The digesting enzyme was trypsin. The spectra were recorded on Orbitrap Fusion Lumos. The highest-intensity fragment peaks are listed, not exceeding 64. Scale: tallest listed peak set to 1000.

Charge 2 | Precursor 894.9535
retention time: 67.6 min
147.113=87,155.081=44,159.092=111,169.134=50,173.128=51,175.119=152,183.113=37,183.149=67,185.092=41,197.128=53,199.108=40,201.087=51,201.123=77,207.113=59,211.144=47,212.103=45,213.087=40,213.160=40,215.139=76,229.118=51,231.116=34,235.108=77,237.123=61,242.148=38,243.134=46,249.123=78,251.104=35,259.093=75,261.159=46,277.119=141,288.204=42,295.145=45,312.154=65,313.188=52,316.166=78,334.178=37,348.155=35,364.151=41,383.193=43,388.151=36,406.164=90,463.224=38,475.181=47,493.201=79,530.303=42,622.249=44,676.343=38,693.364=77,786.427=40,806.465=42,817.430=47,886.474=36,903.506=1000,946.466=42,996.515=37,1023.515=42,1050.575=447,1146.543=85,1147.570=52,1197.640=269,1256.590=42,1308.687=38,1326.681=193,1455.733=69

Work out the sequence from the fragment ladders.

The precursor at m/z 894.9535 with charge 2+ has a neutral mass of 1787.892 Da.

Stepping through the y ions from the C-terminus, beginning from water plus a proton (19.018):
y1 175.119: +156.101 = R
y2 288.204: +113.085 = L/I
y4 530.303: +242.099 = maybe N + Q; order not shown
y5 693.364: +163.061 = Y
y6 806.465: +113.101 = L/I
y7 903.506: +97.041 = P
y8 1050.575: +147.069 = F
y9 1197.640: +147.065 = F
y10 1326.681: +129.041 = E
y11 1455.733: +129.052 = E
From the end of the y ladder to the whole peptide (MH+): 333.17 = maybe F + W; order not shown

b series, read from the N-terminus, beginning at a proton (1.007):
b ion 334.178: +333.171 = an unassigned stretch
b ion 463.224: +129.046 = E

So far the sequence reads (333.171 Da)EEFFPLY(242.099 Da)LR, with masses in place of the unread parts. L stands for leucine or isoleucine, which have the same mass.

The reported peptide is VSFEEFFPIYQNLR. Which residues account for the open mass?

333.171 = VSF (calculated 333.169)
242.099 = QN (calculated 242.102)
Whole peptide: calculated 1787.888 Da, measured 1787.892.

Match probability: 99%
Peak assignments:
- 175.119: y1
- 183.149: PI-CO internal
- 207.113: SF-CO internal
- 211.144: PI internal
- 235.108: SF internal
- 249.123: FE-CO internal
- 259.093: EE internal
- 277.119: FE internal
- 288.204: y2
- 295.145: FF internal
- 316.166: b3-H2O
- 334.178: b3
- 364.151: SFE internal
- 388.151: FEE-H2O internal
- 406.164: FEE internal
- 463.224: b4
- 530.303: y4
- 676.343: y5-NH3
- 693.364: y5
- 806.465: y6
- 886.474: y7-NH3
- 903.506: y7
- 1050.575: y8
- 1197.640: y9
- 1308.687: y10-H2O
- 1326.681: y10
- 1455.733: y11